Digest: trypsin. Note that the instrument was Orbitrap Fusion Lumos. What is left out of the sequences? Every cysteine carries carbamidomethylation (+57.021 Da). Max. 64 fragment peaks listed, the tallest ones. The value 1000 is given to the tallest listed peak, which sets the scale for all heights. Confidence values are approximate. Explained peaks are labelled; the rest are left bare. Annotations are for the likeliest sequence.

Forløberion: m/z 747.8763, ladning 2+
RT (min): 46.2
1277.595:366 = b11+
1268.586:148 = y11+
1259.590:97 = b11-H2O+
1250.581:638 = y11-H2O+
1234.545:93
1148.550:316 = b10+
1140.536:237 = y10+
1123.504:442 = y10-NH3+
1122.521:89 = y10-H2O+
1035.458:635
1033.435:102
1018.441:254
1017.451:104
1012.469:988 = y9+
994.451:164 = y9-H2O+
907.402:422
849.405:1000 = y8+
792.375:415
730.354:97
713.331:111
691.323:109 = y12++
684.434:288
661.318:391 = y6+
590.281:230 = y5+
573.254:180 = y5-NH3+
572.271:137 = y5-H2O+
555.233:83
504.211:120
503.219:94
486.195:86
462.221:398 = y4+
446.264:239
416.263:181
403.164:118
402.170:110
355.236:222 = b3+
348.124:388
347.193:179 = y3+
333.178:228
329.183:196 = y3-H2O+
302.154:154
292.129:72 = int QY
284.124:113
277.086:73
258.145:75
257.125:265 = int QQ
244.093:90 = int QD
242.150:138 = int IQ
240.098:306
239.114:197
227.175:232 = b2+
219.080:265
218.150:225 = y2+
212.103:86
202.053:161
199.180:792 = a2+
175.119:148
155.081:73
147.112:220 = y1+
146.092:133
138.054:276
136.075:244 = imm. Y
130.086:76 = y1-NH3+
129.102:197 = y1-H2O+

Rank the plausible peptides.
* LIQQYTSAQDEAK | confident, 99%
Another precursor seems to contribute: AM[Oxidation]EIQDTCDLQR, 2+, precursor 748.33. Ions: y1+ 175.119, b2+ 219.080, b3+ 348.124, y3+ 416.263, y6+ 792.375, y7+ 907.402, y8+ 1035.458